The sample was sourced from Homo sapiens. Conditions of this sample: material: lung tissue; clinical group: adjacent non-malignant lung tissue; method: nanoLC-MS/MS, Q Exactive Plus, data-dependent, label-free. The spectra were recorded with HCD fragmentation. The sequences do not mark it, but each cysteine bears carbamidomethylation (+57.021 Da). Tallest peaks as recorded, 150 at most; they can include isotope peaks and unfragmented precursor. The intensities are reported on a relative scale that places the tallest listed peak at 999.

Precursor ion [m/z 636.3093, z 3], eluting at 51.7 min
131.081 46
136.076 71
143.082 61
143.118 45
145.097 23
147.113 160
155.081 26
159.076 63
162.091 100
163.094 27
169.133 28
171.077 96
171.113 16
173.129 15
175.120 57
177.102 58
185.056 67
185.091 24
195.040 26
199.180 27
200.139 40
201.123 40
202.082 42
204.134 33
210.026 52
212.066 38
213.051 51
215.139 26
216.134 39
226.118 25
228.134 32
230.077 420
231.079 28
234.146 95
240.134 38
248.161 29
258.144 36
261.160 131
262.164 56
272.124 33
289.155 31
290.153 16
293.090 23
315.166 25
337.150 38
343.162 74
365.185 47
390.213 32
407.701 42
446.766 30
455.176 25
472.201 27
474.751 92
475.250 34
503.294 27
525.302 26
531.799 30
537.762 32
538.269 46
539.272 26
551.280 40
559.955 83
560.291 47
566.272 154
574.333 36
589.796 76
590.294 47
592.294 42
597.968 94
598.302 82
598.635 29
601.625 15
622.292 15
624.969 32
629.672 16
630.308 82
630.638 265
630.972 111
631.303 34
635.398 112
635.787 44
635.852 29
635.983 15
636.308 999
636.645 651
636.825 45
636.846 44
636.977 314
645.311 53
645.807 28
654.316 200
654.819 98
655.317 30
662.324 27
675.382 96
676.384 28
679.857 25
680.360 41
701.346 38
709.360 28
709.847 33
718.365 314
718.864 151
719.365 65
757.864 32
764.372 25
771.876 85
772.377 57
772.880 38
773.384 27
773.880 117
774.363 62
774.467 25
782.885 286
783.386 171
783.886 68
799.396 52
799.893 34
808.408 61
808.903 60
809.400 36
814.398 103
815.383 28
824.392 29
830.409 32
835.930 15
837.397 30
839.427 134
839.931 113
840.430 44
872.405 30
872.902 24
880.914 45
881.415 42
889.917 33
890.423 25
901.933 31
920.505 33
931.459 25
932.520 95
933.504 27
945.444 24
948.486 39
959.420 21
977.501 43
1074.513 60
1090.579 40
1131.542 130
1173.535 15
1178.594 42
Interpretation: DNLEKETEGLRQEMSK (99%)
Elemental formula: C77H131N23O31S | Mass error: -2.2 ppm | Intensity explained: 64% | Bond coverage: 11 of 15 | Neutral mass: 1905.906 Da
Interpreted peaks:
143.118 int GL-CO
147.113 y1
171.113 int GL
200.139 int NL-CO
202.082 a2
212.066 b2-H2O
213.051 b2-NH3
216.134 y2-H2O
228.134 int NL
230.077 b2
231.079 b2 M+1
234.146 y2
240.134 int EK-H2O
258.144 int EK
315.166 a3
343.162 b3
365.185 y3
455.176 b4-NH3
472.201 b4
474.751 y8 2+
475.250 y8 2+ M+1
559.955 y14 3+
560.291 y14 3+ M+1
589.796 y10 2+
590.294 y10 2+ M+1
597.968 y15 3+
598.302 y15 3+ M+1
598.635 y15 3+ M+2
622.292 y5
630.308 precursor-H2O 3+
630.638 precursor-NH3 3+
630.972 precursor-NH3 3+ M+1
631.303 precursor-NH3 3+ M+2
636.308 precursor 3+
636.645 precursor 3+ M+1
636.977 precursor 3+ M+2
645.311 y11-H2O 2+
654.316 y11 2+
654.819 y11 2+ M+1
655.317 y11 2+ M+2
709.360 y12-H2O 2+
709.847 y12-NH3 2+
718.365 y12 2+
718.864 y12 2+ M+1
719.365 y12 2+ M+2
771.876 b13 2+
772.377 b13 2+ M+1
772.880 b13 2+ M+2
773.384 b13 2+ M+3
773.880 y13-H2O 2+
782.885 y13 2+
783.386 y13 2+ M+1
783.886 y13 2+ M+2
837.397 b14 2+
839.427 y14 2+
839.931 y14 2+ M+1
840.430 y14 2+ M+2
872.405 b15-NH3 2+
872.902 b15-NH3 2+ M+1
880.914 b15 2+
881.415 b15 2+ M+1
931.459 y8-NH3
948.486 y8
1178.594 y10